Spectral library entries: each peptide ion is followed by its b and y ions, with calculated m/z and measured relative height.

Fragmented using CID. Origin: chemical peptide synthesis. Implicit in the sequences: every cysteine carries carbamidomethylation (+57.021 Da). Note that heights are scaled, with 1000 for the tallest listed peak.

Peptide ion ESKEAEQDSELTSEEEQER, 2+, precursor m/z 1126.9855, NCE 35
345.177  3 b3
432.220  96 y3
474.219  48 b4
545.257  44 b5
561.263  136 y4
567.233  18 b10(2+)
668.797  4 y11(2+)
674.299  71 b6
690.305  257 y5
726.310  2 y12(2+)
782.336  9 b14(2+)
790.340  2 y13(2+)
802.358  43 b7
819.348  142 y6
854.861  6 y14(2+)
906.380  564 y7
911.379  7 b16(2+)
917.385  273 b8
954.901  16 y16(2+)
975.408  2 b17(2+)
1004.417  30 b9
1007.428  627 y8
1039.930  10 b18(2+)
1062.464  381 y18(2+)
1120.512  180 y9
1246.543  65 b11
1249.554  192 y10
1336.586  1000 y11
1347.591  112 b12
1434.623  51 b13
1451.613  414 y12
1563.666  94 b14
1579.672  295 y13
1692.708  44 b15
1708.714  194 y14
1779.751  168 y15
1821.751  26 b16
1908.794  78 y16
1949.809  6 b17

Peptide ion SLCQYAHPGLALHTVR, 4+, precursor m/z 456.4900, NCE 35
175.119  26 y1
188.121  2 y3(2+)
201.123  479 b2
209.131  17 y5(3+)
232.810  1 y6(3+)
256.651  36 y4(2+)
270.505  10 y7(3+)
274.187  22 y2
313.193  18 y5(2+)
321.863  101 y9(3+)
348.711  24 y6(2+)
361.154  164 b3
367.549  92 y10(3+)
375.235  96 y3
391.228  125 y11(3+)
405.253  8 y7(2+)
430.690  112 b7(2+)
433.764  87 y8(2+)
445.582  470 y12(3+)
479.216  5 b8(2+)
482.290  1000 y9(2+)
512.294  85 y4
517.258  12 b14(3+)
541.612  63 y14(3+)
550.820  69 y10(2+)
564.269  17 b10(2+)
586.338  143 y11(2+)
599.787  29 b11(2+)
625.378  59 y5
652.276  14 b5
656.329  11 b12(2+)
667.870  211 y12(2+)
696.415  19 y6
723.313  23 b6
731.899  20 y13(2+)
775.383  3 b14(2+)
809.499  4 y7
860.372  5 b7
866.521  6 y8
868.457  1 y15(2+)
963.573  12 y9

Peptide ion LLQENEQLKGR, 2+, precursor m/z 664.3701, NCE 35
227.175  103 b2
232.140  512 y2
301.193  8 y5(2+)
355.234  183 b3
360.235  409 y3
365.714  6 y6(2+)
422.735  64 y7(2+)
473.319  352 y4
484.277  189 b4
487.257  61 y8(2+)
548.803  1 b9(2+)
551.286  841 y9(2+)
577.314  29 b10(2+)
598.320  94 b5
601.378  422 y5
607.828  923 y10(2+)
727.362  124 b6
730.421  361 y6
844.464  1000 y7
855.421  112 b7
968.505  189 b8
973.506  966 y8
1096.600  104 b9
1101.565  557 y9
1153.621  90 b10
1214.649  16 y10

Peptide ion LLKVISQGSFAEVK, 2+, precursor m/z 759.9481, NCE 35
227.175  15 b2
246.181  67 y2
355.270  93 b3
369.195  57 y7(2+)
375.224  61 y3
433.224  9 y8(2+)
446.261  68 y4
454.339  610 b4
533.282  13 y10(2+)
537.321  13 b10(2+)
567.423  386 b5
572.840  35 b11(2+)
593.329  79 y5
637.361  45 b12(2+)
646.864  733 y12(2+)
654.455  126 b6
680.361  105 y6
686.895  27 b13(2+)
703.406  137 y13(2+)
737.383  572 y7
782.513  119 b7
839.535  31 b8
865.441  185 y8
926.567  44 b9
952.473  941 y9
1065.557  1000 y10
1073.635  48 b10
1144.672  93 b11
1164.626  580 y11
1273.715  190 b12
1292.721  46 y12
1372.783  139 b13
1405.805  1 y13

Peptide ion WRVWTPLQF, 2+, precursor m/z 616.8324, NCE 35
294.145  75 y2
343.188  25 b2
365.195  2 b5(2+)
407.229  9 y3
413.722  36 b6(2+)
442.256  26 b3
470.264  84 b7(2+)
504.282  501 y4
534.293  1000 b8(2+)
605.329  141 y5
628.335  167 b4
729.383  584 b5
791.409  17 y6
826.436  4 b6
890.477  24 y7
939.520  210 b7
1046.578  1 y8
1067.578  68 b8

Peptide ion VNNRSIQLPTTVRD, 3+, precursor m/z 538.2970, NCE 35
195.111  1 y3(2+)
214.119  18 b2
286.151  4 b5(2+)
290.146  14 y2
296.158  3 y5(2+)
328.162  12 b3
342.693  13 b6(2+)
344.685  511 y6(2+)
389.214  76 y3
401.227  149 y7(2+)
406.722  247 b7(2+)
463.264  764 b8(2+)
465.256  57 y8(2+)
484.263  39 b4
490.262  134 y4
511.791  72 b9(2+)
562.315  48 b10(2+)
565.314  5 y10(2+)
571.295  14 b5
591.310  112 y5
612.838  23 b11(2+)
643.365  23 y11(2+)
662.373  13 b12(2+)
684.379  81 b6
688.362  1000 y6
700.386  142 y12(2+)
740.423  39 b13(2+)
757.408  63 y13(2+)
801.446  126 y7
812.437  148 b7
925.521  302 b8
929.505  25 y8
1224.670  1 b11

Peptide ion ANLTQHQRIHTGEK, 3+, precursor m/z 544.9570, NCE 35
186.087  153 b2
276.155  2 y2
286.145  2 y5(2+)
299.171  47 b3
333.172  15 b6(2+)
333.177  15 y3
397.201  1 b7(2+)
400.219  25 b4
420.738  57 y7(2+)
434.225  44 y4
484.767  130 y8(2+)
528.278  22 b5
531.794  21 b9(2+)
553.297  131 y9(2+)
571.283  26 y5
600.323  74 b10(2+)
617.326  272 y10(2+)
650.847  34 b11(2+)
665.337  52 b6
667.850  732 y11(2+)
684.367  19 y6
724.392  1000 y12(2+)
743.879  392 b13(2+)
781.413  71 y13(2+)
793.395  18 b7
840.469  6 y7
949.496  2 b8
968.527  3 y8
1062.580  6 b9
1105.586  1 y9
1199.639  1 b10
1233.645  1 y10

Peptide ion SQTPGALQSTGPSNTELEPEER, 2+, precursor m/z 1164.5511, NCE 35
433.204  2 y3
471.220  3 b5
530.257  381 y4
542.257  6 b6
655.341  30 b7
659.299  130 y5
679.315  3 y12(2+)
772.384  86 y6
773.355  12 y14(2+)
783.400  37 b8
837.384  7 y15(2+)
870.432  18 b9
901.426  51 y7
929.445  16 y17(2+)
957.956  6 y18(2+)
971.479  58 b10
1002.474  49 y8
1006.482  1000 y19(2+)
1028.501  32 b11
1057.006  318 y20(2+)
1116.517  46 y9
1125.553  3 b12
1203.549  17 y10
1212.585  12 b13
1300.602  156 y11
1326.628  23 b14
1357.623  247 y12
1427.676  21 b15
1458.671  127 y13
1545.703  198 y14
1556.719  48 b16
1669.803  82 b17
1673.761  87 y15
1786.845  62 y16
1798.845  247 b18
1857.882  8 y17
1914.904  4 y18

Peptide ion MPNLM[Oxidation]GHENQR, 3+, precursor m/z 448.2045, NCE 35
175.119  8 y1
209.114  2 y3(2+)
229.101  16 b2
303.178  3 y2
342.165  18 y5(2+)
343.143  7 b3
370.675  17 y6(2+)
399.175  68 b7(2+)
417.220  25 y3
444.193  2 y7(2+)
456.228  3 b4
463.697  8 b8(2+)
500.735  42 y8(2+)
520.718  8 b9(2+)
546.263  45 y4
557.757  197 y9(2+)
584.747  5 b10(2+)
603.263  5 b5
606.283  1000 y10(2+)
660.284  3 b6
683.322  16 y5
740.343  10 y6
797.343  4 b7
887.379  5 y7
1000.463  1 y8

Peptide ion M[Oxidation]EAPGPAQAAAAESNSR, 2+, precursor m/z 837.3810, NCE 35
262.151  29 y2
277.085  69 b2
348.122  197 b3
376.194  15 y3
403.194  1 y8(2+)
438.712  6 y9(2+)
445.175  6 b4
463.226  79 y4
502.197  16 b5
586.786  14 y12(2+)
592.269  99 y5
599.249  3 b6
615.297  7 y13(2+)
663.823  1000 y14(2+)
670.286  37 b7
699.342  463 y15(2+)
734.343  150 y7
763.863  3 y16(2+)
798.345  59 b8
805.380  332 y8
869.382  70 b9
876.417  108 y9
940.419  105 b10
1004.476  64 y10
1011.456  123 b11
1075.513  6 y11
1082.494  94 b12
1172.565  76 y12
1211.536  78 b13
1229.587  28 y13
1298.568  20 b14
1326.640  572 y14
1397.677  28 y15
1412.611  25 b15
1499.643  11 b16
1526.719  5 y16

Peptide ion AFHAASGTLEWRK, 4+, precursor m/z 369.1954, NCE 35
147.113  7 y1
152.111  1 y2(2+)
178.589  2 b3(2+)
214.108  9 b4(2+)
219.113  7 b2
245.150  94 y3(2+)
249.627  36 b5(2+)
278.161  8 y6(3+)
293.143  9 b6(2+)
297.168  5 y7(3+)
303.214  7 y2
309.672  9 y4(2+)
321.653  5 b7(2+)
326.179  49 y8(3+)
356.172  34 b3
372.177  1 b8(2+)
373.537  1 y10(3+)
416.737  36 y6(2+)
419.223  160 y11(3+)
427.209  25 b4
443.223  9 b12(3+)
445.248  136 y7(2+)
468.246  1000 y12(3+)
488.764  174 y8(2+)
489.293  148 y3
493.241  9 b10(2+)
498.246  26 b5
524.283  36 y9(2+)
559.801  80 y10(2+)
585.278  4 b6
586.280  2 b11(2+)
618.336  15 y4
628.331  3 y11(2+)
642.299  3 b7
664.331  1 b12(2+)
731.420  1 y5
743.347  5 b8
832.468  1 y6
856.431  1 b9